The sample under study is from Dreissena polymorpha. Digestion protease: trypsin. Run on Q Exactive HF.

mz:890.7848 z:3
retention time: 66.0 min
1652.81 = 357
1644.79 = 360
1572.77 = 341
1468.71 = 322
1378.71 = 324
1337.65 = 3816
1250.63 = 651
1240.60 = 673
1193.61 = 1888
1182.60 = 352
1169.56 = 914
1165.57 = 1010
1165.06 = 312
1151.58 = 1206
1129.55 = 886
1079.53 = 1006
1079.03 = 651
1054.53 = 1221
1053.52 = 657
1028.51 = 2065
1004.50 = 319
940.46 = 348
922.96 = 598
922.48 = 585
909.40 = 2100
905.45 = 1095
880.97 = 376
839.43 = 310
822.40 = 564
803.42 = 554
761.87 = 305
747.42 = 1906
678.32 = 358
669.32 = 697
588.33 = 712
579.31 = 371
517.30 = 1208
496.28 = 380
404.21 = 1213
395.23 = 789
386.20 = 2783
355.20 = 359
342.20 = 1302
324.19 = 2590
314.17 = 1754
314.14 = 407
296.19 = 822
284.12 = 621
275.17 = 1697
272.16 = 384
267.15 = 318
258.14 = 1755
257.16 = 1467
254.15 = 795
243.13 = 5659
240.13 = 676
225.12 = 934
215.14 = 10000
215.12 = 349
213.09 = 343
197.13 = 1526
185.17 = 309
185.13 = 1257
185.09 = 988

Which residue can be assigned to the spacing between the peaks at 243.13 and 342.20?
The interval measures 99.07 and matches valine (V), residue mass 99.07.

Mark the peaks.
275.17 y_2 +QK | 404.21 y_3 +E | 517.30 y_4 +I | 588.33 y_5 +A | 803.42 y_7 +NT | 1004.50 y_9 +SN | 1151.58 y_10 +F | 1250.63 y_11 +V | 1378.71 y_12 +Q | 1572.77 y_13 +H(+57.02) | 822.40 y_14++ +A | 922.48 y_16++ +TV | 1028.51 y_18++ +PD | 1079.03 y_19++ +T | 1129.55 y_20++ +T | 1165.06 y_21++ +A | 243.13 b_2 +EI | 342.20 b_3 +V | 257.16 y_2-H2O | 258.14 y_2-NH3 | 386.20 y_3-H2O | 225.12 b_2-H2O | 324.19 b_3-H2O | 395.23 b_4-H2O | 496.28 b_5-H2O | 215.14 a_2 | 185.09 internal-PD-CO | 185.13 internal-AI | 213.09 internal-PD | 254.15 internal-VAT-H2O | 272.16 internal-VAT | 314.14 internal-TPD | 314.17 internal-AIE | 678.32 internal-PDTVAH(+57.02) | 1079.53 y_19++ isotope

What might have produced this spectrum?
  EIVATTPDTVAH(+57.02)QVFSNNTAIEQK	90%

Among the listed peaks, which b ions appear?
b2 and b3.

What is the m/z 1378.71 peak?
The identity of the m/z 1378.71 peak is y_12: the last 12 residues (QVFSNNTAIEQK), charge 1+.